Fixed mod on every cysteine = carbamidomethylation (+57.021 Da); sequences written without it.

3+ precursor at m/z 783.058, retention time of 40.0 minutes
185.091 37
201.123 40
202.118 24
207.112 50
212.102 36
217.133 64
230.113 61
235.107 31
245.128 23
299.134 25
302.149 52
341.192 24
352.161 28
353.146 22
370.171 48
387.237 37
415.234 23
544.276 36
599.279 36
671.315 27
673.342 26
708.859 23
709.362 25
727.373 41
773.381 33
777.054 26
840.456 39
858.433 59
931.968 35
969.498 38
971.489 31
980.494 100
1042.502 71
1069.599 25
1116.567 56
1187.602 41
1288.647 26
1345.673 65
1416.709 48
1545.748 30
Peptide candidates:
- QTSAPFGLEAGTAFELKEEGHK [0.99]
Backbone bonds with an ion: 15 of 21; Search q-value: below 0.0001; Protein's organism: Arabidopsis thaliana; Measured neutral mass: 2346.152 Da; Order not fixed by the main ion series: Q1-T2, S3-A4, G7-L8, G20-K22
Assigned peaks: y18++ = 980.494, y12 = 1345.673, PF-CO internal = 217.133, b2 = 230.113, y16++ = 858.433, y9 = 1116.567, PFG internal = 302.149, b4-H2O = 370.171, y13 = 1416.709, y6 = 727.373, y10 = 1187.602, y7 = 840.456, y8 = 969.498, PFGLE internal = 544.276, y5 = 599.279, b2-H2O = 212.102, y17++ = 931.968, y14++ = 773.381, y18-H2O++ = 971.489, y14 = 1545.748, b7-H2O = 671.315, y11 = 1288.647, p-H2O+++ = 777.054, y12++ = 673.342, y6-H2O = 709.362, b3-H2O = 299.134, y3 = 341.192, a2 = 202.118, PF internal = 245.128, y13++ = 708.859, PFGL internal = 415.234

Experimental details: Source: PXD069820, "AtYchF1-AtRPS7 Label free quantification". This sample is of Arabidopsis thaliana origin. Protease: trypsin. The instrument was Orbitrap Fusion Lumos, and the fragmentation method was HCD.